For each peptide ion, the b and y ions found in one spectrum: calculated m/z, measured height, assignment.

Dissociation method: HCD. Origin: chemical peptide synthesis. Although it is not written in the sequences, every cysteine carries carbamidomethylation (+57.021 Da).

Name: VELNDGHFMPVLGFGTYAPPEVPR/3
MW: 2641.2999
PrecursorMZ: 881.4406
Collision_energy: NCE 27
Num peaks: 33
175.119 4 y1
229.118 10 b2
272.172 6 y2
299.171 3 y5(2+)
347.698 34 y6(2+)
371.240 4 y3
522.234 3 b9(2+)
570.761 4 b10(2+)
571.272 3 b5
597.336 6 y5
620.295 4 b11(2+)
676.837 3 b12(2+)
694.388 100 y6
705.348 7 b13(2+)
765.425 42 y7
778.882 4 b14(2+)
807.393 6 b15(2+)
857.917 4 b16(2+)
912.421 3 b8
928.489 24 y8
974.967 3 b18(2+)
1029.536 10 y9
1043.462 21 b9
1086.558 16 y10
1140.514 3 b10
1207.602 4 y22(2+)
1233.626 3 y11
1239.583 16 b11
1290.648 7 y12
1352.667 10 b12
1403.732 3 y13
1409.688 10 b13
1556.757 4 b14

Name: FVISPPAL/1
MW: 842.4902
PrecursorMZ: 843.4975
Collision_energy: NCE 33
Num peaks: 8
203.139 1 y2
247.144 5 b2
300.192 15 y3
360.228 2 b3
397.245 100 y4
447.260 2 b4
484.277 8 y5
544.313 1 b5

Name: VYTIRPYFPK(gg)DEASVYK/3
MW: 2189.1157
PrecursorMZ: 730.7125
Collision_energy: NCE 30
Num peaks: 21
147.113 10 y1
263.139 14 b2
310.176 19 y2
364.187 3 b3
409.245 4 y3
496.277 5 y4
567.314 5 y5
575.791 55 y9(2+)
633.372 6 b5
649.325 3 y10(2+)
696.356 7 y6
811.383 13 y7
857.433 10 y13(2+)
891.446 2 b14(2+)
893.488 13 b7
913.975 17 y14(2+)
964.499 100 y15(2+)
1040.556 27 b8
1046.031 32 y16(2+)
1053.521 5 y8
1150.574 14 y9

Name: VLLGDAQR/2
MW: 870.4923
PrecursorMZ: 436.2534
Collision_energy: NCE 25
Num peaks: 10
175.119 1 y1
213.160 46 b2
326.244 3 b3
330.177 11 y6(2+)
374.215 8 y3
386.719 4 y7(2+)
489.242 5 y4
546.263 46 y5
659.347 100 y6
772.431 9 y7

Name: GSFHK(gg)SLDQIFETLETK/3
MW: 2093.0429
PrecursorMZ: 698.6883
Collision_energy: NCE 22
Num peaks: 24
147.113 5 y1
248.160 11 y2
377.203 6 y3
434.227 7 y7(2+)
436.225 8 b7(2+)
490.769 3 y8(2+)
493.738 9 b8(2+)
554.798 4 y9(2+)
557.767 42 b9(2+)
591.335 17 y5
614.309 87 b10(2+)
687.844 20 b11(2+)
720.377 32 y6
752.365 7 b12(2+)
802.889 6 b13(2+)
867.446 100 y7
871.442 22 b7
923.952 8 b15(2+)
974.476 5 b16(2+)
980.530 23 y8
986.469 5 b8
1108.589 6 y9
1114.528 8 b9
1223.615 4 y10

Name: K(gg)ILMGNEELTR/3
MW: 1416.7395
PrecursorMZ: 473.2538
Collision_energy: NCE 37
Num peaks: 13
175.119 67 y1
276.167 55 y2
356.229 21 b2
389.251 100 y3
469.313 37 b3
518.293 58 y4
600.354 8 b4
647.336 34 y5
657.375 8 b5
761.379 7 y6
771.418 8 b6
818.400 29 y7
949.441 12 y8

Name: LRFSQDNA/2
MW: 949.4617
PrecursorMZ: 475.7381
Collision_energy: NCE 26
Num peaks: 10
204.098 17 y2
270.192 50 b2
316.679 12 b5(2+)
374.193 40 b6(2+)
417.261 13 b3
431.214 11 b7(2+)
504.293 34 b4
632.352 79 b5
747.378 100 b6
861.421 18 b7

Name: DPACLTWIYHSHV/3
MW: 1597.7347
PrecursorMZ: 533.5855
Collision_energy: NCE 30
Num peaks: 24
118.086 27 y1
213.087 53 b2
240.122 10 y4(2+)
255.145 21 y2
284.124 41 b3
321.653 26 y5(2+)
342.177 35 y3
378.195 15 y6(2+)
444.155 18 b4
471.235 27 y7(2+)
479.236 47 y4
521.759 57 y8(2+)
557.239 13 b5
578.301 45 y9(2+)
642.299 100 y5
658.316 77 y10(2+)
693.835 54 y11(2+)
742.361 4 y12(2+)
755.383 49 y6
844.366 14 b7
941.463 27 y7
957.450 5 b8
1042.510 31 y8
1155.595 4 y9

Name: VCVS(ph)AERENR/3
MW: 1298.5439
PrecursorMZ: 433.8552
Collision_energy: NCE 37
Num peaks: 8
175.119 89 y1
260.106 33 b2
287.656 37 y4(2+)
289.162 100 y2
352.178 10 y5(2+)
387.696 32 y6(2+)
418.204 29 y3
574.306 5 y4

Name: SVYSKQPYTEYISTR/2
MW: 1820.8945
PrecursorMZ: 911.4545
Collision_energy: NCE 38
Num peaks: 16
175.119 8 y1
187.108 13 b2
350.171 10 b3
363.199 7 y3
437.203 3 b4
476.283 3 y4
639.346 12 y5
693.357 12 b6
768.389 4 y6
869.436 7 y7
1032.500 7 y8
1129.552 100 y9
1257.611 20 y10
1385.706 7 y11
1472.738 4 y12
1635.801 2 y13

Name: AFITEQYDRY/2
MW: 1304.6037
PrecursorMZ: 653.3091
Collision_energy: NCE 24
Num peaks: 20
182.081 3 y1
219.113 74 b2
332.197 25 b3
338.182 9 y2
433.245 15 b4
437.190 1 y6(2+)
453.209 11 y3
487.714 6 y7(2+)
544.256 34 y8(2+)
562.287 5 b5
562.772 7 b9(2+)
616.273 22 y4
617.791 6 y9(2+)
690.346 3 b6
744.331 33 y5
853.409 2 b7
873.374 36 y6
974.421 100 y7
1087.505 35 y8
1124.537 2 b9